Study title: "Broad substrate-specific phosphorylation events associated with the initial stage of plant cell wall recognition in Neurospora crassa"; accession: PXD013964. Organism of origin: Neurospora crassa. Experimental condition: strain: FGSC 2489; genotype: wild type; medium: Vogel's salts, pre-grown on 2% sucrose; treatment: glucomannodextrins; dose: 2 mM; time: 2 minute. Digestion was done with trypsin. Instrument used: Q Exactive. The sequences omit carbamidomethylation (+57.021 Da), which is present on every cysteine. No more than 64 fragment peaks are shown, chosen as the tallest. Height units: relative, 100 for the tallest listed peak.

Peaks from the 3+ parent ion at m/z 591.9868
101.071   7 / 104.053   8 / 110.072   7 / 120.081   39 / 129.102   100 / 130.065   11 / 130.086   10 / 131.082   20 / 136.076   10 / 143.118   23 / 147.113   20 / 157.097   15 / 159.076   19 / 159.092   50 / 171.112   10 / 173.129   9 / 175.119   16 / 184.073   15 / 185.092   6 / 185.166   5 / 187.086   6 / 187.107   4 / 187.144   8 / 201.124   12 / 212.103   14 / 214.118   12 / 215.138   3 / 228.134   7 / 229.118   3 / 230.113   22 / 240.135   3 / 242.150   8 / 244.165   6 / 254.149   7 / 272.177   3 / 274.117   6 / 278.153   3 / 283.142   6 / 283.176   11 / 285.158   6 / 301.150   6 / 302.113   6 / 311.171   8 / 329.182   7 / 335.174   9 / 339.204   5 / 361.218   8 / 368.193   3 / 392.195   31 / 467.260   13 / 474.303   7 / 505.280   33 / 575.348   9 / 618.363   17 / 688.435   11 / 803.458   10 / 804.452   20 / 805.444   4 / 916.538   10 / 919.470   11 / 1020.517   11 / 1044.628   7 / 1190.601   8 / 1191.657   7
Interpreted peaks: 104.05 is M immonium; 129.10 is a2; 130.09 is y1-NH3; 143.12 is internal-GL-CO; 147.11 is y1; 157.10 is b2; 159.09 is W immonium; 171.11 is internal-GL; 173.13 is internal-TV-CO; 187.14 is internal-LT-CO; 201.12 is internal-TV; 212.10 is internal-GAT-H2O; 214.12 is b3; 215.14 is internal-LT; 228.13 is internal-VGA; 230.11 is internal-GAT; 274.12 is internal-DW-CO; 278.15 is y2; 285.16 is b4; 302.11 is internal-DW; 329.18 is internal-VGAT; 335.17 is y3; 368.19 is b5-H2O; 392.20 is y4; 467.26 is b6-H2O; 505.28 is y5; 618.36 is y6; 919.47 is y8; 1020.52 is y9
Top hit: GVGATVVGLTDWLLGGMK [99%]
Modified residues: none | Molecular formula: C80H132N20O23S | Calculated mass: 1772.9495 Da | Precursor error: -6.1 ppm | Intensity explained: 59% | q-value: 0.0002 | Source protein: Chromosome transmission fidelity protein 4 (NCU08476, F5HGU3) | Protein positions: 328-345 | Residues the ladder does not order: G1-V2, T5-L9, D11-W12